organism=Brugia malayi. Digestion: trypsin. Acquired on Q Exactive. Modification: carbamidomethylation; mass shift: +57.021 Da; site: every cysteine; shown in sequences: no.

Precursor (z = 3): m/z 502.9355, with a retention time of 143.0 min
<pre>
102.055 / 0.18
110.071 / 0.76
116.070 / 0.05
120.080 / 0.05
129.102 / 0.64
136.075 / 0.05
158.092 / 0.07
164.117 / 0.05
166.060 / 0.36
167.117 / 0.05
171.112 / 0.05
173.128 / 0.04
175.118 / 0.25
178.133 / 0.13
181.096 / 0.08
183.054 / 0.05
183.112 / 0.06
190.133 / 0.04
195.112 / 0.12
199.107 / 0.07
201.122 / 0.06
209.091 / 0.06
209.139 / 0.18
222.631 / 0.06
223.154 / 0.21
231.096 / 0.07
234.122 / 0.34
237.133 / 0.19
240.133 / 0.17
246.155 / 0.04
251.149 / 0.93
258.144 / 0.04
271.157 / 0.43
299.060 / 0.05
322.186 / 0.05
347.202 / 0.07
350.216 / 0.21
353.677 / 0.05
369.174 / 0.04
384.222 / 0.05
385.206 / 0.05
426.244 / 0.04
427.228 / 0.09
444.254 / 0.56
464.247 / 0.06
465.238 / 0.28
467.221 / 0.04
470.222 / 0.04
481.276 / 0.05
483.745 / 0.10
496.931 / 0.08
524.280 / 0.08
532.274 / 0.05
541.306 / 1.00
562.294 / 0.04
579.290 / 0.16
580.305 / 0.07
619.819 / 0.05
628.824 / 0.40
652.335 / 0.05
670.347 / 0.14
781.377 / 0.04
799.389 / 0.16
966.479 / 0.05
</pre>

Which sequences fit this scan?
  LHVTEKEEPPTAR	99%

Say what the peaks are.
102.055 (E immonium); 110.071 (H immonium); 158.092 (y(1)-NH3); 167.117 (PP-CO internal); 171.112 (PT-CO internal); 173.128 (VT-CO internal); 175.118 (y(1)); 181.096 (PT-H2O internal); 183.112 (VT-H2O internal); 195.112 (PP internal); 199.107 (PT internal); 201.122 (VT internal); 209.139 (HV-CO internal); 222.631 (y(4)++); 223.154 (a(2)); 231.096 (TE internal); 237.133 (HV internal); 240.133 (EK-H2O internal); 246.155 (y(2)); 251.149 (b(2)); 258.144 (EK internal); 271.157 (y(5)++); 347.202 (y(3)); 350.216 (b(3)); 426.244 (y(4)-H2O); 427.228 (y(4)-NH3); 444.254 (y(4)); 464.247 (y(8)++); 465.238 (y(12)+++); 467.221 (HVTE internal); 483.745 (b(8)++); 496.931 (precursor-H2O+++); 524.280 (y(5)-NH3); 532.274 (b(9)++); 541.306 (y(5)); 562.294 (b(5)-H2O); 579.290 (y(10)++); 580.305 (b(5)); 619.819 (y(11)-H2O++); 628.824 (y(11)++); 652.335 (y(6)-H2O); 670.347 (y(6)); 781.377 (y(7)-H2O); 799.389 (y(7)); 966.479 (b(8))